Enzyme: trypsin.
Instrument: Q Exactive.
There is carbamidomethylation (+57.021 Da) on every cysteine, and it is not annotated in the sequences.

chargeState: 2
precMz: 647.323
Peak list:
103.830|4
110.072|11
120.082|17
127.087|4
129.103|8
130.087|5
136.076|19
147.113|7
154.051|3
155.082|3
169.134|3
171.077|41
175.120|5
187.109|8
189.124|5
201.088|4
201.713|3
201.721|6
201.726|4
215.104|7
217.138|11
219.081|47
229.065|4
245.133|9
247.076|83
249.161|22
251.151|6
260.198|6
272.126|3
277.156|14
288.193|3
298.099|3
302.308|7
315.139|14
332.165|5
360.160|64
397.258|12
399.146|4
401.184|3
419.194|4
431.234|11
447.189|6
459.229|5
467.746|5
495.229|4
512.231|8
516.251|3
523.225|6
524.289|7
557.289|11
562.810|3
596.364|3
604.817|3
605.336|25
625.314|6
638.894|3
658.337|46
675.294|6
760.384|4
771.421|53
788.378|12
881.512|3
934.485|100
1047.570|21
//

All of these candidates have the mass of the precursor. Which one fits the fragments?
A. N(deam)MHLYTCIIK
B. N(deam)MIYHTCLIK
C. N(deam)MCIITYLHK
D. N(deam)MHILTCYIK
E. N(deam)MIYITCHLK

Pick E, N(deam)MIYITCHLK.

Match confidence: 99%
Assigned peaks:
- imm(H), 110.072
- y1-H2O, 129.103
- y1-NH3, 130.087
- imm(Y), 136.076
- y1, 147.113
- internal MI-CO, 217.138
- a2, 219.081
- b2-H2O, 229.065
- internal MI, 245.133
- b2, 247.076
- internal IY-CO, 249.161
- internal HL, 251.151
- y2, 260.198
- internal IY, 277.156
- internal CH, 298.099
- a3, 332.165
- b3, 360.160
- y3, 397.258
- internal TCH, 399.146
- y7-NH3^2+, 459.229
- y7^2+, 467.746
- a4, 495.229
- internal ITCH, 512.231
- b4, 523.225
- y8^2+, 524.289
- y4, 557.289
- y5, 658.337
- y6, 771.421
- y7, 934.485
- y8, 1047.570